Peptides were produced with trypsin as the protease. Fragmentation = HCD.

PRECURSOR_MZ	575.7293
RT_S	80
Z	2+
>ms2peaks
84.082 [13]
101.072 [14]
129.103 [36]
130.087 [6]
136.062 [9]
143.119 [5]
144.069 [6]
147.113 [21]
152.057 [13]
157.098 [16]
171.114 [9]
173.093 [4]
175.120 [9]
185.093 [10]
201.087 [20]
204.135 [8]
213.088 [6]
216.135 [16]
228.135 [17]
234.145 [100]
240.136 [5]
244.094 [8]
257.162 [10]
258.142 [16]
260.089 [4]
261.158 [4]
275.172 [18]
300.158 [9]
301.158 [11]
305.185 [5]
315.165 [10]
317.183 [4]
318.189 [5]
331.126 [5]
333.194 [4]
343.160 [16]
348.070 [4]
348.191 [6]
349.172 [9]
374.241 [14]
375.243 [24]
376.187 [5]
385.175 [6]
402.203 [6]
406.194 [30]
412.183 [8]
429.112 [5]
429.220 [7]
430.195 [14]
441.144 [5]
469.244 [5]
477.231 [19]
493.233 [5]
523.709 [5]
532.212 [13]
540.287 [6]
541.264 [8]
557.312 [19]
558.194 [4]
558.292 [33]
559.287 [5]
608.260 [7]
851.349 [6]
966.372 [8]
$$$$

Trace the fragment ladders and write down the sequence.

The neutral mass of the precursor (m/z 575.7293, 2+) is 1149.444 Da.

Here is the y series, read from the C-terminus and starting from water plus a proton (19.018):
y1 147.113: +128.095 = K
y2 234.145: +87.032 = S
y3 349.172: +115.027 = D
y4 406.194: +57.022 = G
y5 493.233: +87.039 = S
y6 608.260: +115.027 = D
y8 851.349: +243.089 = a gap consistent with D + Q, or E + N, or G + W
y9 966.372: +115.023 = D
From the last y ion to the whole peptide (MH+): 184.08 = a gap consistent with P + S

Together the steps give <184.08>D<243.089>DSGDSK, with each open stretch written as its mass.

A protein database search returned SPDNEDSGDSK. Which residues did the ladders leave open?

184.08 Da is SP, whose residues add up to 184.085.
243.089 Da is NE, whose residues add up to 243.086.
Whole peptide: calculated 1149.442 Da, measured 1149.444.

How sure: very strong
Fragment matches:
84.082: immonium K-NH3
129.103: y1-H2O
130.087: y1-NH3
147.113: y1
157.098: a2
185.093: b2
216.135: y2-H2O
234.145: y2
260.089: int(DSG)
349.172: y3
406.194: y4
493.233: y5
523.709: y10-NH3++
532.212: y10++
608.260: y6
851.349: y8
966.372: y9